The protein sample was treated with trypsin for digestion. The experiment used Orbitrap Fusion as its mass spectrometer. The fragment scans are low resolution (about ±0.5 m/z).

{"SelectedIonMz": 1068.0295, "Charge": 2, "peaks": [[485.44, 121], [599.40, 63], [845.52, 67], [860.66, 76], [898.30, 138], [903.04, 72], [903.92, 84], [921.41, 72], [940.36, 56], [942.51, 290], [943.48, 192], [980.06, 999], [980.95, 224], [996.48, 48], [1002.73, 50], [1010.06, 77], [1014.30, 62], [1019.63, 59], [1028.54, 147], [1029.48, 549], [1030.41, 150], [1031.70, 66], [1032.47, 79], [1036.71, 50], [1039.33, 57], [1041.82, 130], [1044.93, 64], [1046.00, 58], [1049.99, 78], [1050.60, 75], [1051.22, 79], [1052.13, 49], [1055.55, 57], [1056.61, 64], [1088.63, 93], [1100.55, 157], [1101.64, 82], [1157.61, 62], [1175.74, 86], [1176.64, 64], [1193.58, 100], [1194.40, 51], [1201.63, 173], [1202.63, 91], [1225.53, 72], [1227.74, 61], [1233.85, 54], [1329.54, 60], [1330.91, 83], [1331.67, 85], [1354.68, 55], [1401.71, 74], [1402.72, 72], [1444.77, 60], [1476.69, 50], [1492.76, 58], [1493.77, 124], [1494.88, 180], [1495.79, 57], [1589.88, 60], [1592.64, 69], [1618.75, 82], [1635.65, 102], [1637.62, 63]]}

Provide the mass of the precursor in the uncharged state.
A neutral mass of 2134.044 Da follows from (m/z − 1.00728) × 2.

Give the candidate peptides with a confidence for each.
LESAVSFAETASPADIEAAQK
Certainty: secure, 99%
Other contenders: nothing close

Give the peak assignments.
y8	845.52
y18++	903.92
y9	942.51
y9 isotope	943.48
y10	1029.48
y10 isotope	1030.41
b11-H2O	1088.63
y11	1100.55
y11 isotope	1101.64
b12	1193.58
b12 isotope	1194.40
y12	1201.63
y12 isotope	1202.63
y14	1401.71
y14 isotope	1402.72
b15	1476.69
b16	1589.88
y16-NH3	1618.75
y16	1635.65

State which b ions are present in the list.
b12, b15 and b16.

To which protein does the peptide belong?
Uncharacterized protein (KP509_24G066700, A0A8T2RY84), residues 116 to 136.

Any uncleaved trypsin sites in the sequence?
The peptide contains none.

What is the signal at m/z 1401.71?
The peak at m/z 1401.71 is the ion y14, which here means the last 14 residues (AETASPADIEAAQK), charge 1+.